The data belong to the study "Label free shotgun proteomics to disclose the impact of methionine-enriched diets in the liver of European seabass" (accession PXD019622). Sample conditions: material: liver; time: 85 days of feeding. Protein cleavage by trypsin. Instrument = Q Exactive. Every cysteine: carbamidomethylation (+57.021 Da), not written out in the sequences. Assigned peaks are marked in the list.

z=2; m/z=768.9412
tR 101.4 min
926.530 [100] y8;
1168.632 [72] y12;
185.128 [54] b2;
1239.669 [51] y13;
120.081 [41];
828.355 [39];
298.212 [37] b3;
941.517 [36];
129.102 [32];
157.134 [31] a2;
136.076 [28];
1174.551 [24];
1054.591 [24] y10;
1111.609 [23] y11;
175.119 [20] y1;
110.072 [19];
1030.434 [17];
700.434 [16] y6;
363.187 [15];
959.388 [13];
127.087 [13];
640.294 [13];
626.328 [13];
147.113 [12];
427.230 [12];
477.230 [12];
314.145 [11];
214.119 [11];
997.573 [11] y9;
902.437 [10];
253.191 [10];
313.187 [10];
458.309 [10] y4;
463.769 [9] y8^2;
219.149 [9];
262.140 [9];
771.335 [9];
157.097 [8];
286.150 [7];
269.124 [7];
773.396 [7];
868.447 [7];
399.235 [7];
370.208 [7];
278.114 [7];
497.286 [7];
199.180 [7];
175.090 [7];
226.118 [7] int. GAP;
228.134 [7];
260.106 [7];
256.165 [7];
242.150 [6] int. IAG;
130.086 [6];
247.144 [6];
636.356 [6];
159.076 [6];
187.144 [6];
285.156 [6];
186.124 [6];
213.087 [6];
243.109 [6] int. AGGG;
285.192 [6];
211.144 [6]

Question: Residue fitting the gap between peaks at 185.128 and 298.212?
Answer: Gap: 113.084 | Match: leucine or isoleucine (L/I) | Residue mass: 113.084

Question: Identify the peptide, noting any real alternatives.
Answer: ALIAGGGAPEIELAVR
How sure: very strong
Another precursor seems to contribute: FVIHEFEGTGGVAMGMYNTDK (3+, m/z 768.35): 147.113 = y1, 247.144 = b2, 262.140 = y2, 363.187 = y3, 477.230 = y4, 497.286 = b4, 626.328 = b5, 640.294 = y5, 771.335 = y6, 773.396 = b6, 828.355 = y7, 902.437 = b7, 1030.434 = y9, 1174.551 = b11